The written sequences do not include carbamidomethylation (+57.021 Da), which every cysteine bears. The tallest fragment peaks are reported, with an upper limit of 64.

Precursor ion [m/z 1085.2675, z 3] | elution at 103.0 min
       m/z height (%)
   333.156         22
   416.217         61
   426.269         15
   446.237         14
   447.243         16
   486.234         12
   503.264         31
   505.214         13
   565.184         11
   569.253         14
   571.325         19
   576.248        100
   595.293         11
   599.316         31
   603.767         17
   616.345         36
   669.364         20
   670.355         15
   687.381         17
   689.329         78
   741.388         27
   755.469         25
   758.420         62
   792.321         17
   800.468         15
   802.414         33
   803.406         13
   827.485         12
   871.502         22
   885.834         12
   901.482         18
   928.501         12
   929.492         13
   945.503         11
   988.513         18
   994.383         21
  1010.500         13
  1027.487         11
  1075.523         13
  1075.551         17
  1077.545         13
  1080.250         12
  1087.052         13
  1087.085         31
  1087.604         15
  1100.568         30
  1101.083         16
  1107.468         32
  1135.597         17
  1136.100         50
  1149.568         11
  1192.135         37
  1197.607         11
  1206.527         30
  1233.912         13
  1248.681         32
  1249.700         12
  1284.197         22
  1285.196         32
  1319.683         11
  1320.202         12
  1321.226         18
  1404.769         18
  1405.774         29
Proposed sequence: AFNLGLAALLAENVYNFGEILQHPVLDALK [favoured, 70%] / AFNLGLAALLAENVYNFGEILQHPVLDAIK [outside chance, 20%]
Assignments for the leading candidate: 333.16 [b3+], 446.24 [b4+], 486.23 [b5-NH3+], 503.26 [b5+], 599.32 [b6-NH3+], 616.35 [b6+], 669.36 [b7-H2O+], 670.36 [b7-NH3+], 687.38 [b7+], 741.39 [b8-NH3+], 755.47 [y7+], 758.42 [b8+], 871.50 [b9+], 1135.60 [y20++], 1192.14 [y21++], 1248.68 [y22++], 1284.20 [y23++], 1404.77 [b26++]

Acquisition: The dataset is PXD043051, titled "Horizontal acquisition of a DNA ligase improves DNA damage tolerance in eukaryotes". Organism(s): Adineta vaga. For digestion, trypsin was used. MS/MS acquired on timsTOF Pro.